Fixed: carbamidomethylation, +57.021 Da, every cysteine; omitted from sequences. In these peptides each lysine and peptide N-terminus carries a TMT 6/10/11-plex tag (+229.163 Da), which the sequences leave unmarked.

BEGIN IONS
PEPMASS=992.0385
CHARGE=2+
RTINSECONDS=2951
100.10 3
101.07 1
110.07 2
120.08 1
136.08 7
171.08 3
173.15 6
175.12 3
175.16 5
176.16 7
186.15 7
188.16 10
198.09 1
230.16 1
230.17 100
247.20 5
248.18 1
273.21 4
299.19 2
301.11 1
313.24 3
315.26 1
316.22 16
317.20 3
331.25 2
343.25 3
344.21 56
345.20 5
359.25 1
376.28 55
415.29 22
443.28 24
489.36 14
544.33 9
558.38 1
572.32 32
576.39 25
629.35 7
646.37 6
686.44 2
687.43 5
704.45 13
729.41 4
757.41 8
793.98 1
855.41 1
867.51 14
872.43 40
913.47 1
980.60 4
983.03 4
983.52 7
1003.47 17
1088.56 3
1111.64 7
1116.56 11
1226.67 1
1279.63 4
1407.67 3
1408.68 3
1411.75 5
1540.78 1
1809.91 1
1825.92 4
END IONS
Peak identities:
376.28  y1+
489.36  y2+
576.39  y3+
704.45  y4+
867.51  y5+
980.60  y6+
1111.64  y7+
1226.67  y8+
1411.75  y10+
1540.78  y11+
344.21  b1+
443.28  b2+
572.32  b3+
629.35  b4+
757.41  b5+
872.43  b6+
1003.47  b7+
1116.56  b8+
1279.63  b9+
1407.67  b10+
359.25  y1-NH3+
558.38  y3-H2O+
686.44  y4-H2O+
687.43  y4-NH3+
855.41  b6-NH3+
316.22  a1+
415.29  a2+
544.33  a3+
729.41  a5+
1088.56  a8+
983.03  precursor-H2O++
983.52  precursor-NH3++
301.11  internal GQD
101.07  immonium Q
136.08  immonium Y
230.17  intact tag
1408.68  b10+ 13C
Peptide: NVEGQDMLYQSLK (confident)
Modifications: only the fixed ones
Calculated monoisotopic mass: 1982.0549 Da
Share of listed intensity explained: 85%
Backbone bonds with an ion: 12 of 12
Residues whose order the peaks leave open: none

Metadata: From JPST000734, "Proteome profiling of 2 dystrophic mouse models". Origin (species): Mus musculus. Conditions of this sample: strain: C57BL/6 background; material: tibialis anterior muscle; health: mixed: healthy and Duchenne muscular dystrophy models; time: 16 weeks of age; multiplexed genotypes: wild type, mdx, mdx52 (3 mice each); fraction: IEF fraction 36. Proteolysis was carried out with trypsin. Precursors were fragmented using HCD; instrument: Q Exactive.